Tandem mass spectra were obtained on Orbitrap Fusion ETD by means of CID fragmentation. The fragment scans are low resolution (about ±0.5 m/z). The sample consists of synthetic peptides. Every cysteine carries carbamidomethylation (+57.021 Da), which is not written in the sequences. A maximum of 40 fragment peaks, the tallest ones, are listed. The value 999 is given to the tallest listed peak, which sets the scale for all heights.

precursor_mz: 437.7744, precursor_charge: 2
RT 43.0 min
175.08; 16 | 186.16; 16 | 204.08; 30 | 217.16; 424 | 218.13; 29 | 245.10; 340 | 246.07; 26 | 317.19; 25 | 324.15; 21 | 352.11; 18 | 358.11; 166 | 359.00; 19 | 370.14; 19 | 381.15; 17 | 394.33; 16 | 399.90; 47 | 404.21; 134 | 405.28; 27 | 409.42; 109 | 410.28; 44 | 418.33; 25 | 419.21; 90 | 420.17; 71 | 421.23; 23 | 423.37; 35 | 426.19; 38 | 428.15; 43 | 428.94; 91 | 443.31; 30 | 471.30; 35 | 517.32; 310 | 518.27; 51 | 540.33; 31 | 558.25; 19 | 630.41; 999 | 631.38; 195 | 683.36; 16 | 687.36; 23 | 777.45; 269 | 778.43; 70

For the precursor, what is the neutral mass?
A neutral mass of 873.534 Da follows from (m/z − 1.00728) × 2.

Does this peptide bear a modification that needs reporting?
Modifications to report: none.

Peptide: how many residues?
The peptide has 8 residues.

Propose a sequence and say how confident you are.
PFLISLGK
Confidence: 95%
Other contenders: n/a

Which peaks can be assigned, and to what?
mz,ion
204.08,y2
217.16,a2
245.10,b2
317.19,y3
358.11,b3
359.00,b3 isotope
404.21,y4
405.28,y4 isotope
428.94,precursor-H2O^2+
443.31,a4
471.30,b4
517.32,y5
518.27,y5 isotope
540.33,b5-H2O
630.41,y6
631.38,y6 isotope
777.45,y7
778.43,y7 isotope

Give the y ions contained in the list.
y2, y3, y4, y5, y6 and y7.

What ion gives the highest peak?
The signal at m/z 630.41 is annotated y6: the last 6 residues (LISLGK), charge 1+.

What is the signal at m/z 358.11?
The identity of the m/z 358.11 peak is b3: the first 3 residues (PFL), charge 1+.

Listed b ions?
b2, b3 and b4.